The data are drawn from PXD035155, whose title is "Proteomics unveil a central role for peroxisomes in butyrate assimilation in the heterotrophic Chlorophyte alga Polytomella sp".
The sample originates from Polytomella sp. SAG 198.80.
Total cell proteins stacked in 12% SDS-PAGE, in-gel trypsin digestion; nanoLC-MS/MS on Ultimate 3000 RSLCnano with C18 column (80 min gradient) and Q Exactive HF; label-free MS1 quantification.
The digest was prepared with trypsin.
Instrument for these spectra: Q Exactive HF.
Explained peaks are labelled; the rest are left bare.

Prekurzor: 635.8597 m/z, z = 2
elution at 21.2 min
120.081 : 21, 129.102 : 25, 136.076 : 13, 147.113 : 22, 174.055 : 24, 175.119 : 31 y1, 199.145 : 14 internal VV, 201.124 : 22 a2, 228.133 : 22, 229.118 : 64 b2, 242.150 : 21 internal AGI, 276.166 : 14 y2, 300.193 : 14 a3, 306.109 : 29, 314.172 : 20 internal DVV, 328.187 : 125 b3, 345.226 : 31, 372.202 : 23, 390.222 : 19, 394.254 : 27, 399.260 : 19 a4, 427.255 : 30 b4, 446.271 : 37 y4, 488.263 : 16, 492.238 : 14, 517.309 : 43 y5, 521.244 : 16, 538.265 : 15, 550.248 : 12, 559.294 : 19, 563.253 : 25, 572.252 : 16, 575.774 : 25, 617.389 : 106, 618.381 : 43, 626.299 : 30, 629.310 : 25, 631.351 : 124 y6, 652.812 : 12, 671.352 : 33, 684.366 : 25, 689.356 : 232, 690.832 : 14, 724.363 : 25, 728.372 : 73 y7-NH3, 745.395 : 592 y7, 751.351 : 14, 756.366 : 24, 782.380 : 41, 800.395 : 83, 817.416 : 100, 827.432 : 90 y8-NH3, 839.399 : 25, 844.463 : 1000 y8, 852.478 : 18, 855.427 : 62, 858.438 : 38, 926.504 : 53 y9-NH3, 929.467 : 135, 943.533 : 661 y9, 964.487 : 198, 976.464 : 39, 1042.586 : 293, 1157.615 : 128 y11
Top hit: LDVVVNNAGITR, confident
Modified residues: none; Molecular formula: C54H95N17O18; Calculated mass: 1269.7041 Da; Precursor mass error: +0.6 ppm; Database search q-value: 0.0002; Protein: 3-oxoacyl-[acyl-carrier-protein] reductase (A6XGT9); Precursor neutral mass: 1269.705 Da